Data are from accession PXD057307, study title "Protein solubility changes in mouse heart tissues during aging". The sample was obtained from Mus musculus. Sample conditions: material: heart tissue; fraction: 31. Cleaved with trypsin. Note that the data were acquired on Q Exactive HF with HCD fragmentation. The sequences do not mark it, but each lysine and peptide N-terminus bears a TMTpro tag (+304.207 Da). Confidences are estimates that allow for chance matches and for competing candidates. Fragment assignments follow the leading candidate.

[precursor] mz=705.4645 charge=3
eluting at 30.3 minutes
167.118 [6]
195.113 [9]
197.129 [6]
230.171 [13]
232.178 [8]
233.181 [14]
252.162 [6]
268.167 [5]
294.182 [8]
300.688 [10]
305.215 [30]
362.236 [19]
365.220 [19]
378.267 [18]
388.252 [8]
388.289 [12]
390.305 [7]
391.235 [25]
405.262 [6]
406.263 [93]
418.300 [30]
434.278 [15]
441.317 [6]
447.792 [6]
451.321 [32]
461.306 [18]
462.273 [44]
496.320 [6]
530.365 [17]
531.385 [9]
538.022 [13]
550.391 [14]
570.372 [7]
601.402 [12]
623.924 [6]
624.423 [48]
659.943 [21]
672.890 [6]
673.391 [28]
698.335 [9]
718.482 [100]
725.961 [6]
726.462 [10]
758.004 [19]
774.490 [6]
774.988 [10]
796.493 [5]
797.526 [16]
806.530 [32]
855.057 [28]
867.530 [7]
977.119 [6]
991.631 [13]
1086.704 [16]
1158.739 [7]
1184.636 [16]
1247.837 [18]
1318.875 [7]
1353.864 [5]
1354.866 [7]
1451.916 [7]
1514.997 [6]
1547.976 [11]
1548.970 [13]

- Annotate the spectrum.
  451.321 -> y1 +K; 550.391 -> y2 +V; 718.482 -> y4 +PA; 1247.837 -> y6 +PK; 624.423 -> y6 2+; 1318.875 -> y7 +A; 659.943 -> y7 2+; 1514.997 -> y9 +PV; 758.004 -> y9 2+; 806.530 -> y10 2+ +P; 538.022 -> y10 3+; 855.057 -> y11 2+ +P; 570.372 -> y11 3+; 406.263 -> b1 +T; 796.493 -> b5; 867.530 -> b6 +A; 378.267 -> a1; 167.118 -> PP-CO internal; 195.113 -> PP internal; 197.129 -> PV internal; 268.167 -> PVA internal; 294.182 -> PPV internal; 365.220 -> PPVA internal; 391.235 -> PPPV internal; 462.273 -> PPPVA internal; 530.365 -> PK internal; 601.402 -> APK internal; 797.526 -> PVAPK internal; 305.215 -> cleaved tag

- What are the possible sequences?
  TPPPVAPKPAVK (confidence 0.90)